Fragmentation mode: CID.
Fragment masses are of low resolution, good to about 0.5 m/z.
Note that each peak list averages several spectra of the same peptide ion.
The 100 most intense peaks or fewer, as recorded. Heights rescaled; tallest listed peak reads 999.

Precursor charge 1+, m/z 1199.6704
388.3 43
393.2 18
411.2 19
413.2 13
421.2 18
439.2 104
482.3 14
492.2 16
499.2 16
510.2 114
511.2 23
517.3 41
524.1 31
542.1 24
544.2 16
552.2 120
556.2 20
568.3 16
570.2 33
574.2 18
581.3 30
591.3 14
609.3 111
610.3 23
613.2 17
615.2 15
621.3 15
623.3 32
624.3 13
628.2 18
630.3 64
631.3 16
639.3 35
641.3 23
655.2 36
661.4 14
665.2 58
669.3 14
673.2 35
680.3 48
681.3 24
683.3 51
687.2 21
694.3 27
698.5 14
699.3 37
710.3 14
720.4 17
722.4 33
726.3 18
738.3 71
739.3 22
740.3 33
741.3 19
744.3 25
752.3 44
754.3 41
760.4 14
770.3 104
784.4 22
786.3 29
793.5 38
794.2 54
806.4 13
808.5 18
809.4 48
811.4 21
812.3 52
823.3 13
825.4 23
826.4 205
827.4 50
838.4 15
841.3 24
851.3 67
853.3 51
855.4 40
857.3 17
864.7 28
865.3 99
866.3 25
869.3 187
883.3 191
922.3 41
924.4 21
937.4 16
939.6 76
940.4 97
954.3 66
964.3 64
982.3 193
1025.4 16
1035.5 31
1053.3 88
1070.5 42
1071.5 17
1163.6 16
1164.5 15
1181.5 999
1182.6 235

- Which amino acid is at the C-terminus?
  K (lysine).

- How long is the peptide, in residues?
  Length: 11 residues.

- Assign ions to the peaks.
  826.4 → y(8)
883.3 → b(8)
982.3 → b(9) +V
552.2 → b(5)-H2O
865.3 → b(8)-H2O
1181.5 → prec-H2O
827.4 → y(8) M+1
866.3 → b(8)-H2O M+1

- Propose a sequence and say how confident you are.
  EMLPVLEAVAK 99%

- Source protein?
  Chaperonin GroEL (groEL, P0A6F5), residues 232 to 242.

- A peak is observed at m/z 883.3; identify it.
  The peak at m/z 883.3 comes from b(8), that is, the first 8 residues (EMLPVLEA), charge 1+.

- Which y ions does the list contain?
  y8.

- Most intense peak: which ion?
  m/z: 1181.5 | Ion: prec-H2O | Description: the whole peptide after loss of water